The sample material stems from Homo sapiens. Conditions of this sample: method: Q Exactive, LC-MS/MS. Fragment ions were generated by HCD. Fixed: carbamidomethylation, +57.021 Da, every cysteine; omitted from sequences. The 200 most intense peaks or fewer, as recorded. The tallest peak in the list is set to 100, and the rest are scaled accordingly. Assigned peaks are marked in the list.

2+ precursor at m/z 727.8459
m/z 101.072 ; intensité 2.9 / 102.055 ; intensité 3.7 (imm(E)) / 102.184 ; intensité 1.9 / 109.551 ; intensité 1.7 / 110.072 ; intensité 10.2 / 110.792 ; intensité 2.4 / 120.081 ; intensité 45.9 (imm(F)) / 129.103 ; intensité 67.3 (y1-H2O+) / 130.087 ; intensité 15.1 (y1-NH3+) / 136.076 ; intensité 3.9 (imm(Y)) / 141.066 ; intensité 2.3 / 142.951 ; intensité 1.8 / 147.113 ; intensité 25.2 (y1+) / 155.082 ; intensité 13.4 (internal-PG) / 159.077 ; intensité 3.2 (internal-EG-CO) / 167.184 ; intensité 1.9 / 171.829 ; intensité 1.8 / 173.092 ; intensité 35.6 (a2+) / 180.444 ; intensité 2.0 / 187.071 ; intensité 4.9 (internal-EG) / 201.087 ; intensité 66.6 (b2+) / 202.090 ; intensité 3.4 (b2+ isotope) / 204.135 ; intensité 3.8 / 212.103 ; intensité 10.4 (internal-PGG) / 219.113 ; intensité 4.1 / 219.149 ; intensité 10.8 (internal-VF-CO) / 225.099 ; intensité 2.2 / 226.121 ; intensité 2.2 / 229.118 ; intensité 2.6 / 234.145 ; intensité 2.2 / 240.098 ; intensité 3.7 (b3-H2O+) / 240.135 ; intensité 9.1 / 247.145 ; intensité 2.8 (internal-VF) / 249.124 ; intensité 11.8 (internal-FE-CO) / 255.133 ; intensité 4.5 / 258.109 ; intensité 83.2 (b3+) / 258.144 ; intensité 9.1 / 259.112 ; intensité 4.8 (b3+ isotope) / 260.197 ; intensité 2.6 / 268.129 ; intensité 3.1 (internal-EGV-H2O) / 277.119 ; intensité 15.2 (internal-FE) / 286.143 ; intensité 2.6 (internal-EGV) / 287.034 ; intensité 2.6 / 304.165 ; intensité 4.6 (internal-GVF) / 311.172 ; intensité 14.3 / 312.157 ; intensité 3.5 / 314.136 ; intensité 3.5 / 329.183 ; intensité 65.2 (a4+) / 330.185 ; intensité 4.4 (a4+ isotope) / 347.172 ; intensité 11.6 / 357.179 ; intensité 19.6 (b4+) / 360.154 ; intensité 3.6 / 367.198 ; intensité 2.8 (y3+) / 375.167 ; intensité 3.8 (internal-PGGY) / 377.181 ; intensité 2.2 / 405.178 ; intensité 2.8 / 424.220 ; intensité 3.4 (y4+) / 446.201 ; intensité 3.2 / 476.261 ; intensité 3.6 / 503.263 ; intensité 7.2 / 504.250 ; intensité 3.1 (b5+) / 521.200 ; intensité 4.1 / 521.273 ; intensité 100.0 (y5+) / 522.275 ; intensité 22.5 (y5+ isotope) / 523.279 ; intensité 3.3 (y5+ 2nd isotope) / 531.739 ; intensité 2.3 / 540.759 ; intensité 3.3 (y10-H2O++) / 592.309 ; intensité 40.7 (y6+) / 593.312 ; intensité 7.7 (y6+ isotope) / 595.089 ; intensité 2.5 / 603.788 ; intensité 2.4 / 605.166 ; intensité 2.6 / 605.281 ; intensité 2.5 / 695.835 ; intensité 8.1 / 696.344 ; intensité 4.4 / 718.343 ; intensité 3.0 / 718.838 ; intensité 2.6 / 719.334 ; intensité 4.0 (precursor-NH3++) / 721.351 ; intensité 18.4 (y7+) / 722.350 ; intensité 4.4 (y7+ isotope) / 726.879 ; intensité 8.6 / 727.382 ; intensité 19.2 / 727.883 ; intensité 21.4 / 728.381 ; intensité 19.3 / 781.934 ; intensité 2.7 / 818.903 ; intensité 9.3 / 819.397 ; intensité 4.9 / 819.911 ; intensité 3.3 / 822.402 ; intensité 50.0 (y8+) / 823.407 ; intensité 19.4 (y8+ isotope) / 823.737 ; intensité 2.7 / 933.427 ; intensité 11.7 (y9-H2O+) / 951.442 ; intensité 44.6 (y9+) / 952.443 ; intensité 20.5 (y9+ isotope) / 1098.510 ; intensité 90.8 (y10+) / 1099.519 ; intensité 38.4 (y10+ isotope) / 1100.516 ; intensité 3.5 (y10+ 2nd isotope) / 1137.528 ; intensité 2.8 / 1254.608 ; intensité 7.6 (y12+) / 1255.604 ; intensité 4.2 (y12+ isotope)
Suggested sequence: AEGVFETEAPGGYK
Reliability: 99%
Competing matches: -
Chemical formula: C65H95N15O23; Theoretical neutral mass: 1453.6725 Da; Precursor mass error: +3.2 ppm; Observed mass: 1453.677 Da